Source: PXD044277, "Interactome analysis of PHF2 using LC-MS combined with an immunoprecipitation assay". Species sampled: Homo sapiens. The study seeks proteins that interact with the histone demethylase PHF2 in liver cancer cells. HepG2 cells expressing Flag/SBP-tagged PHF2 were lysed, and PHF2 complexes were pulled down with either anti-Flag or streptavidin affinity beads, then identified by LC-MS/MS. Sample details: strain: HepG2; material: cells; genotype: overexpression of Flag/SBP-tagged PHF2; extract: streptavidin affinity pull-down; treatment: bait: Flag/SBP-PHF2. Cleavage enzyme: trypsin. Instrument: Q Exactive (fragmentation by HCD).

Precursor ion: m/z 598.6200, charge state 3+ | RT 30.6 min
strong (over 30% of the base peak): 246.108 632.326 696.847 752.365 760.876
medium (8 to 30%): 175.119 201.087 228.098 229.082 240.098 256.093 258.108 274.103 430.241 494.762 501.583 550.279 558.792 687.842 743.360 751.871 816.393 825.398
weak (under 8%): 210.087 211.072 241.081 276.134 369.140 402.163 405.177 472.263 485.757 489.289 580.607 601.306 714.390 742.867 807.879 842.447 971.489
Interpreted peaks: 175.119 -> y1 +R, 489.289 -> y4 +SAR, 430.241 -> y7^2 +QLE, 494.762 -> y8^2 +E, 558.792 -> y9^2 +Q, 632.326 -> y10^2 +F, 696.847 -> y11^2 +E, 760.876 -> y12^2 +Q, 825.398 -> y13^2 +E, 274.103 -> b2 +(cam)-SE, 402.163 -> b3 +Q, 472.263 -> y4-NH3, 601.306 -> y5-NH3, 714.390 -> y6-NH3, 842.447 -> y7-NH3, 971.489 -> y8-NH3, 485.757 -> y8-H2O^2, 550.279 -> y9-NH3^2, 687.842 -> y11-H2O^2, 751.871 -> y12-H2O^2, 752.365 -> y12-NH3^2, 816.393 -> y13-H2O^2, 256.093 -> b2-H2O, 246.108 -> a2, 240.098 -> int(EQ-H2O), 258.108 -> int(EQ), 276.134 -> int(FQ), 405.177 -> int(QEF)
What it could be: {"(cam)-SEQEFQEQLESARR": "85%"}
Mods: carbamidomethylation on the N-terminus | Molecular formula: C73H116N24O29 | Theoretical neutral mass: 1792.8340 Da | Precursor mass error: +2.3 ppm | Bonds covered: 9 of 13 | Species: Homo sapiens | Neutral mass: 1792.838 Da